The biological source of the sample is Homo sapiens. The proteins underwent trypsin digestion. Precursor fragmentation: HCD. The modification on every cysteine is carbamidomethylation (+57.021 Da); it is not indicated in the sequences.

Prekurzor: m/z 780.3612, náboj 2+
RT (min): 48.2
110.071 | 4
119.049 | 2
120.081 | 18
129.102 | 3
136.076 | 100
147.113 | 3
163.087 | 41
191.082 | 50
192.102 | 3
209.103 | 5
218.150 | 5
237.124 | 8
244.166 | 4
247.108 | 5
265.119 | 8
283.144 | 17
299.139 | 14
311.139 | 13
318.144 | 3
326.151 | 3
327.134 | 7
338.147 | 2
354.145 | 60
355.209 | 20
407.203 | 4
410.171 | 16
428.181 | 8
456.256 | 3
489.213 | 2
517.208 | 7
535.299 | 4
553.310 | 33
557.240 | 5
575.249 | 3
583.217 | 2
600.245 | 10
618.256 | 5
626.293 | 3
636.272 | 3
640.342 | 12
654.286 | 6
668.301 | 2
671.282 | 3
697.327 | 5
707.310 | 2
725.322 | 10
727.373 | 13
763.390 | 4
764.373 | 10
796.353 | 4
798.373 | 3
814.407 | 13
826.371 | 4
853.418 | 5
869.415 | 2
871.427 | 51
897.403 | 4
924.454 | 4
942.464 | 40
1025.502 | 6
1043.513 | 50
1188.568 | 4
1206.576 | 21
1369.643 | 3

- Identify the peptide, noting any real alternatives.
  1) [Carbamyl]-FYYTAGSSSPTHAK | 0.99

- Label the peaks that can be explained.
  147.113 → y(1)
218.150 → y(2)
355.209 → y(3)
456.256 → y(4)
553.310 → y(5)
640.342 → y(6)
727.373 → y(7)
814.407 → y(8)
871.427 → y(9)
942.464 → y(10)
1043.513 → y(11)
1206.576 → y(12)
1369.643 → y(13)
191.082 → b(1)
354.145 → b(2)
517.208 → b(3)
618.256 → b(4)
707.310 → b(13)^2
129.102 → y(1)-H2O
535.299 → y(5)-H2O
853.418 → y(9)-H2O
924.454 → y(10)-H2O
1025.502 → y(11)-H2O
1188.568 → y(12)-H2O
600.245 → b(4)-H2O
671.282 → b(5)-H2O
163.087 → a(1)
326.151 → a(2)
489.213 → a(3)
209.103 → int. HA
237.124 → int. YT-CO
247.108 → int. YT-H2O
265.119 → int. YT
299.139 → int. YY-CO
327.134 → int. YY
407.203 → int. PTHA
410.171 → int. YYT-H2O
428.181 → int. YYT
110.071 → Imm-H
120.081 → Imm-F
136.076 → Imm-Y

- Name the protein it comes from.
  Claudin-11 (CLDN11, O75508), residues 190 to 203.